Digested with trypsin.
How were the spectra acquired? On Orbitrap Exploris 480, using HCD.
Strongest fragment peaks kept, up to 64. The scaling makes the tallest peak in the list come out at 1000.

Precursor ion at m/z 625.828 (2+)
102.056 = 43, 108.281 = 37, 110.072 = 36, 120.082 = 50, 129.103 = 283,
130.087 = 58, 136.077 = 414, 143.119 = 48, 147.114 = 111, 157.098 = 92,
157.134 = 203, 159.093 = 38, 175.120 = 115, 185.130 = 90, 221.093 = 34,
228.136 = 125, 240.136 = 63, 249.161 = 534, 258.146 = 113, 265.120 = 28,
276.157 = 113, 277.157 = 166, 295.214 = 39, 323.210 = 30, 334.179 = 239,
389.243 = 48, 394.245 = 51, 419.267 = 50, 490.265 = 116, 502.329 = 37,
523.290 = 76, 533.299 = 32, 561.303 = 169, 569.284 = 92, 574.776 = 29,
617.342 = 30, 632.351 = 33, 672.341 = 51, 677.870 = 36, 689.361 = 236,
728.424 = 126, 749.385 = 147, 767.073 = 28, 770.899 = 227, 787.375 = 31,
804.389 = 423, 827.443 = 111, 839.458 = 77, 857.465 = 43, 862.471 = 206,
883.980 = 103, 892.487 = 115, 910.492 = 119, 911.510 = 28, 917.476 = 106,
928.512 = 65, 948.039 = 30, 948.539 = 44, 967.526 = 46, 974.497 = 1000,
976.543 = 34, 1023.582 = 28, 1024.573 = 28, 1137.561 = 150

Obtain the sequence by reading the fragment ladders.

Precursor m/z = 625.828, charge = 2+, neutral mass = 1249.641 Da.

Series: y; read from: C-terminus; start: water plus a proton (19.018):
y1 175.120: +156.102 = R
y ion 490.265: +315.145 = a gap, left open
y ion 561.303: +71.038 = A
y ion 689.361: +128.058 = Q
y ion 804.389: +115.028 = D
y ion 917.476: +113.087 = L/I
y ion 974.497: +57.021 = G
y ion 1137.561: +163.064 = Y
The whole peptide (MH+) lies 113.09 above the last y ion, matching L/I

With a proton (1.007) as the starting point, the b ladder from the N-terminus reads:
b2 277.157: +276.150 = maybe L/I + Y; order not shown
b3 334.179: +57.022 = G

From these steps alone: LYGLDQA<315.145>R. Any L could be I.

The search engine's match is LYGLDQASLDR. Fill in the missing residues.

- SLD: calculated 315.143, observed 315.145
Its calculated mass is 1249.630 Da, and the precursor gives 1249.641.

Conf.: 0.99
What each peak is: 175.120 is y1, 490.265 is y4, 561.303 is y5, 689.361 is y6, 804.389 is y7, 917.476 is y8, 974.497 is y9, 1137.561 is y10, 569.284 is y10²⁺, 277.157 is b2, 334.179 is b3, 672.341 is b6-H2O, 249.161 is a2, 221.093 is internal YG, 136.077 is immonium Y